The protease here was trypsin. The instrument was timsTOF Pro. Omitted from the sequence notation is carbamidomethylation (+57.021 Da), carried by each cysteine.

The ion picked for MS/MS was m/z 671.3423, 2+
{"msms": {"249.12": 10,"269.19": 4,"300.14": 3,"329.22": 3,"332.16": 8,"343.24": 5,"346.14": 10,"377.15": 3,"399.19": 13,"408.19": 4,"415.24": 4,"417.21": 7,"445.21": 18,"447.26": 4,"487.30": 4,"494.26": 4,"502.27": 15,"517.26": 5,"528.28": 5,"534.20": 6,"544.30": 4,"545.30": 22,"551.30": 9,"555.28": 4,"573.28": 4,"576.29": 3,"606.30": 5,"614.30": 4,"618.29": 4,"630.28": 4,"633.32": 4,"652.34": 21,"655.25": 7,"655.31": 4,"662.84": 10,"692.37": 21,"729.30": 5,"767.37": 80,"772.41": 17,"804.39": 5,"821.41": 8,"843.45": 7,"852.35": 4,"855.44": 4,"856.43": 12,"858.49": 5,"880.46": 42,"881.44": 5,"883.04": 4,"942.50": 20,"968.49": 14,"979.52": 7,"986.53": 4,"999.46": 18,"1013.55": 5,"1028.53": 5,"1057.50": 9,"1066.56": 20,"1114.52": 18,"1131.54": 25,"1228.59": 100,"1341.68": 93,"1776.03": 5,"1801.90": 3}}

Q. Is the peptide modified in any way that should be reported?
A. No modifications to list.

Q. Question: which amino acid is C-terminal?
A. The residue is lysine (K).

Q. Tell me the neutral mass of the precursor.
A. A neutral mass of 1340.670 Da follows from (m/z − 1.00728) × 2.

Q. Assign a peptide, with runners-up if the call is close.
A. IPYFNYSNPVK, 99%

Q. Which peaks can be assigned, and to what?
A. y3+ 343.24, int(PYF) 408.19, y5+ 544.30, b5-NH3+ 618.29, precursor-NH3++ 662.84, y7-NH3+ 804.39, y7+ 821.41, y8+ 968.49, b8+ 999.46, y9-NH3+ 1114.52, y9+ 1131.54, y10+ 1228.59, precursor+ 1341.68
Probably co-isolated: EFSVIDTGGYVR (2+), giving y6+ 652.34, y7+ 767.37, y9+ 979.52, y10+ 1066.56